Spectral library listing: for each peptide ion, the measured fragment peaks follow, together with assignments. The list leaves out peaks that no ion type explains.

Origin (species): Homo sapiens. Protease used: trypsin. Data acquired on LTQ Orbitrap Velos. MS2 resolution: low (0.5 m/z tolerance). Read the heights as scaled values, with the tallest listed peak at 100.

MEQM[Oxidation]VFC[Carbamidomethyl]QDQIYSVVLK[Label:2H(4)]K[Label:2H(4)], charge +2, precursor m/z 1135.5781
396.31	13	y3
495.32	30	y4
536.14	17	b4
635.22	31	b5
681.46	30	y6
682.40	13	y6 13C
782.27	25	b6
783.36	13	b6 13C
844.47	57	y7
845.48	23	y7 13C
941.61	37	y15 2+
1005.60	56	y16 2+
1085.60	88	y9
1185.30	30	b9
1186.37	16	b9 13C
1200.60	45	y10
1201.63	23	y10 13C
1311.66	13	y11-NH3
1328.63	46	y11
1329.64	24	y11 13C
1426.41	28	b11
1427.42	17	b11 13C
1488.67	93	y12
1489.65	72	y12 13C
1589.37	15	b12
1635.68	100	y13
1636.69	93	y13 13C
1734.77	24	y14
1735.82	20	y14 13C
Estimated confidence: good, 85%
Not ruled out: M[Oxidation]EQMVFC[Carbamidomethyl]QDQIYSVVLK[Label:2H(4)]K[Label:2H(4)], speculative, 15%